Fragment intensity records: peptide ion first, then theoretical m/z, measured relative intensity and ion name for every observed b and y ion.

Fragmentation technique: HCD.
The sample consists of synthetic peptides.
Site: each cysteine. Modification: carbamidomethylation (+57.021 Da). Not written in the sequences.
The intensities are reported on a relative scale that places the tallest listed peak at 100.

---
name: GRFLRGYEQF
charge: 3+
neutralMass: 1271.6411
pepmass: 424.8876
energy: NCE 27
moz: [166.0863,214.1299,315.6954,344.2061,425.7378,490.2591,554.2883,979.5108]
ab: [30,1,3,5,70,100,69,1]
ann: ["y1","b2","b5^2+","b6^2+","b7^2+","b8^2+","b9^2+","b8"]

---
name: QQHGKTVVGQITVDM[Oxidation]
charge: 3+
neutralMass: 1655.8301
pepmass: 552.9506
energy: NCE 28
moz: [166.0532,257.1244,281.0802,380.1486,390.2116,394.1833,439.7458,468.2565,481.1963,532.2858,579.2997,588.8278,639.3517,688.8859,746.3994,779.4158,878.4843,935.5057,1063.5643]
ab: [83,7,100,9,2,4,2,5,4,14,2,18,18,5,12,5,6,2,3]
ann: ["y1","b2","y2","y3","b7^2+","b3","b8^2+","b9^2+","y4","b10^2+","b5","b11^2+","b12^2+","b13^2+","b14^2+","b7","b8","b9","b10"]

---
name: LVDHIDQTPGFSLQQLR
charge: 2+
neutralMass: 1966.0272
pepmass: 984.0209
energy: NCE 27
moz: [175.1190,288.2030,328.1867,416.2616,465.2456,544.3202,578.3297,657.4042,693.3566,695.3597,744.4363,820.4312,821.4152,877.9446,891.5047,922.4629,927.4789,948.5261,1019.5156,1045.5789,1076.5371,1146.6266,1223.6055,1274.6852,1310.6376,1389.7122,1423.7216,1502.7961,1551.7802,1792.9229]
ab: [9,3,1,5,34,7,36,3,26,2,12,27,26,24,3,37,4,4,1,100,1,27,4,19,2,48,1,16,1,2]
ann: ["y1","y2","b3","y3","b4","y4","b5","y5","b6","y12^2+","y6","y14^2+","b7","y15^2+","y7","b8","y16^2+","y8","b9","y9","b10","y10","b11","y11","b12","y12","b13","y13","b14","b16"]

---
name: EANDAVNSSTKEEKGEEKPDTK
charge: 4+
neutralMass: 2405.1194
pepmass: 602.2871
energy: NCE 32
moz: [147.1128,201.0870,248.1605,452.2245,460.2402,564.9478,602.9620,635.9849,645.3146,659.6639,698.0062,736.0205,759.8859,780.8605,803.4020,846.9180,903.4418,903.9395,953.4736,988.9922]
ab: [9,13,92,9,14,8,100,71,10,50,41,24,13,19,17,24,11,47,10,7]
ann: ["y1","b2","y2","y8^2+","y4","y15^3+","y16^3+","y17^3+","y11^2+","y18^3+","y19^3+","y20^3+","y13^2+","b15^2+","y14^2+","y15^2+","y8","y16^2+","y17^2+","y18^2+"]